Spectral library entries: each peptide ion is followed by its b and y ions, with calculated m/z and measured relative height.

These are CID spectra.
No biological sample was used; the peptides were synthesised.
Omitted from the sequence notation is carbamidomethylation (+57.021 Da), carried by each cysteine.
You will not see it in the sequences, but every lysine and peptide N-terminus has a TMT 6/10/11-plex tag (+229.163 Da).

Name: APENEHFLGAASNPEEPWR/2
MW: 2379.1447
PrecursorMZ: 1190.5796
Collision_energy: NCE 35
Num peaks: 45
398.260 3 b2
458.251 40 y3
527.303 16 b3
543.254 1 y9 2+
587.294 32 y4
607.283 5 y11 2+
612.814 5 b9 2+
641.346 12 b4
648.333 1 b10 2+
683.851 2 b11 2+
716.336 3 y5
727.367 2 b12 2+
737.360 1 y13 2+
770.388 31 b5
784.389 3 b13 2+
805.889 2 y14 2+
813.389 50 y6
832.915 1 b14 2+
897.436 3 b15 2+
907.447 31 b6
927.432 21 y7
961.958 4 b16 2+
1010.484 3 b17 2+
1014.464 26 y8
1040.480 100 y18 2+
1054.516 37 b7
1085.501 37 y9
1103.524 13 b18 2+
1156.538 19 y10
1167.600 37 b8
1213.560 65 y11
1224.621 11 b9
1295.658 23 b10
1326.644 49 y12
1366.695 17 b11
1453.727 5 b12
1473.712 37 y13
1567.770 39 b13
1610.771 49 y14
1664.823 1 b14
1739.814 5 y15
1793.866 25 b15
1853.857 12 y16
1922.908 16 b16
1982.899 1 y17

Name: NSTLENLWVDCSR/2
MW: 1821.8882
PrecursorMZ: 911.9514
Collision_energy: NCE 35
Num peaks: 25
344.213 17 b1
422.182 100 y3
431.245 13 b2
532.293 25 b3
537.209 19 y4
636.277 25 y5
645.377 23 b4
646.309 4 y10 2+
696.832 1 y11 2+
740.348 1 y12 2+
774.419 61 b5
822.356 54 y6
888.462 62 b6
935.440 22 y7
1001.547 77 b7
1049.483 62 y8
1178.526 31 y9
1187.626 40 b8
1286.694 33 b9
1291.610 24 y10
1392.658 17 y11
1401.721 94 b10
1479.690 28 y12
1561.752 3 b11
1648.784 8 b12

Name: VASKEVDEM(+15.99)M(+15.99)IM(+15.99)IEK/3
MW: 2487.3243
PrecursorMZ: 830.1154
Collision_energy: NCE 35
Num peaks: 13
376.276 10 y1
487.308 10 b3
505.318 20 y2
594.355 100 b7 2+
618.402 20 y3
658.877 20 b8 2+
732.394 10 b9 2+
765.438 20 y4
862.454 20 b11 2+
935.972 10 b12 2+
1025.557 10 y6
1057.035 10 b14 2+
1301.635 10 y8

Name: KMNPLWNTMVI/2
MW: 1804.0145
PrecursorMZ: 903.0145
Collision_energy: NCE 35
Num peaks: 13
521.828 3 b5 2+
587.428 2 b1
614.867 9 b6 2+
671.889 8 b7 2+
718.469 1 b2
722.413 38 b8 2+
763.381 1 y6
787.933 59 b9 2+
832.512 6 b3
837.467 100 b10 2+
876.465 2 y7
1042.648 5 b5
1228.728 4 b6

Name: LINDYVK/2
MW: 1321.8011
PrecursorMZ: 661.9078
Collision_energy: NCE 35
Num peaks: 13
343.254 31 b1
376.276 27 y1
377.221 2 y4 2+
456.338 20 b2
475.344 11 y2
570.381 10 b3
638.407 100 y3
685.408 94 b4
753.434 10 y4
848.472 15 b5
867.477 37 y5
947.540 20 b6
980.561 36 y6

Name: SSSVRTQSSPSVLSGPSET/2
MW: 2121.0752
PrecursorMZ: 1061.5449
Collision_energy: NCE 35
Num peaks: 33
433.193 8 y4
490.214 6 y5
491.266 4 b3
577.246 8 y6
590.335 2 b4
667.349 16 b11 2+
690.330 9 y7
716.883 28 b12 2+
746.436 5 b5
766.881 1 y15 2+
773.425 32 b13 2+
789.399 3 y8
816.415 3 y16 2+
816.941 39 b14 2+
845.452 33 b15 2+
847.484 6 b6
859.931 3 y17 2+
876.431 2 y9
893.978 4 b16 2+
903.447 2 y18 2+
937.495 19 b17 2+
973.484 17 y10
975.542 11 b7
1002.016 100 b18 2+
1149.606 25 b9
1275.606 2 y13
1333.691 7 b11
1432.759 25 b12
1532.755 1 y15
1545.843 26 b13
1632.875 10 b14
1689.897 8 b15
1805.888 2 y18

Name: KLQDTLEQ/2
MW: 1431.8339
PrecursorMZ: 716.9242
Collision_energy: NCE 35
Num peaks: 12
472.302 53 b4 2+
490.251 1 y4
522.826 15 b5 2+
579.368 27 b6 2+
587.428 5 b1
643.890 100 b7 2+
700.512 5 b2
828.571 3 b3
943.598 4 b4
1044.645 2 b5
1157.729 5 b6
1286.772 5 b7

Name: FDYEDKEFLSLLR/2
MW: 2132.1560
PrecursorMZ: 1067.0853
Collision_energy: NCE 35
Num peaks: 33
377.239 5 b1
401.287 2 y3
488.319 4 y4
492.266 26 b2
601.403 4 y5
617.890 34 y8 2+
655.329 4 b3
675.403 11 y9 2+
693.353 2 b7 2+
739.924 3 y10 2+
748.472 21 y6
766.887 5 b8 2+
784.371 13 b4
821.456 64 y11 2+
823.429 9 b9 2+
866.945 11 b10 2+
877.514 6 y7
878.970 15 y12 2+
899.398 100 b5
923.487 13 b11 2+
980.029 27 b12 2+
1234.772 90 y8
1256.656 3 b6
1349.799 18 y9
1385.699 17 b7
1478.842 5 y10
1532.767 5 b8
1641.905 35 y11
1645.851 7 b9
1732.883 4 b10
1756.932 8 y12
1845.968 5 b11
1959.052 15 b12

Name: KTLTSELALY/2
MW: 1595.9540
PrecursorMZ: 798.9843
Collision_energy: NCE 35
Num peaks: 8
559.845 17 b6 2+
587.428 1 b1
616.387 33 b7 2+
651.905 100 b8 2+
708.447 54 b9 2+
1118.682 2 b6
1231.766 1 b7
1302.803 2 b8

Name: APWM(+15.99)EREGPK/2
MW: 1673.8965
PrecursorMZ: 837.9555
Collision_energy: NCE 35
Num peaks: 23
301.207 51 b1
376.276 13 y1
473.328 11 y2
508.763 2 b6 2+
530.350 61 y3
573.284 2 b7 2+
584.339 4 b3
601.795 2 b8 2+
639.329 3 y8 2+
650.321 9 b9 2+
659.393 27 y4
687.856 99 y9 2+
731.375 8 b4
815.494 82 y5
860.417 19 b5
944.536 4 y6
1016.518 5 b6
1091.572 2 y7
1145.561 41 b7
1202.583 8 b8
1277.651 3 y8
1299.635 3 b9
1374.704 100 y9

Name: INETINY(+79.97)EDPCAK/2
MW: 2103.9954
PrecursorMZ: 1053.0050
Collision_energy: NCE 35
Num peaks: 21
343.254 1 b1
376.276 6 y1
447.313 3 y2
457.297 2 b2
586.340 5 b3
607.344 1 y3
687.387 5 b4
704.396 100 y4
800.472 6 b5
819.423 4 y5
914.514 4 b6
948.466 2 y6
1157.544 2 b7
1191.495 2 y7
1286.587 6 b8
1305.538 5 y8
1401.614 67 b9
1418.622 2 y9
1519.670 3 y10
1729.734 2 b12
1762.756 2 y12

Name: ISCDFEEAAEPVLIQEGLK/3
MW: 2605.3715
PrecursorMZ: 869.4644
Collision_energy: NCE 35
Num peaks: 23
376.276 17 y1
489.360 5 y2
546.381 14 y3
590.317 1 b3
613.390 10 y9 2+
675.424 10 y4
677.911 4 y10 2+
705.344 4 b4
748.948 4 y12 2+
803.482 100 y5
813.469 6 y13 2+
852.412 8 b5
916.567 6 y6
981.455 3 b6
1029.651 3 y7
1110.497 8 b7
1132.570 1 y18 2+
1181.535 4 b8
1225.772 7 y9
1252.572 6 b9
1381.614 17 b10
1577.735 1 b12
1690.820 1 b13

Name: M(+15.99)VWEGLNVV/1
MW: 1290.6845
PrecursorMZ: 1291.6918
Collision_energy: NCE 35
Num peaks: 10
377.206 1 b1
476.274 6 b2
662.353 9 b3
791.396 25 b4
816.425 2 y7
848.417 9 b5
915.493 1 y8
961.501 32 b6
1075.544 43 b7
1174.613 100 b8

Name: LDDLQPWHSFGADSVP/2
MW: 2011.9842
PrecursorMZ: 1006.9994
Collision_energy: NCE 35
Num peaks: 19
458.281 5 b2
573.308 18 b3
617.825 5 b8 2+
661.341 8 b9 2+
686.392 3 b4
734.875 8 b10 2+
763.385 8 b11 2+
798.904 15 b12 2+
814.451 28 b5
856.418 77 b13 2+
899.934 36 b14 2+
911.504 5 b6
916.416 3 y9
949.468 100 b15 2+
1097.583 10 b7
1199.548 5 y11
1234.642 10 b8
1321.674 3 b9
1440.691 5 y13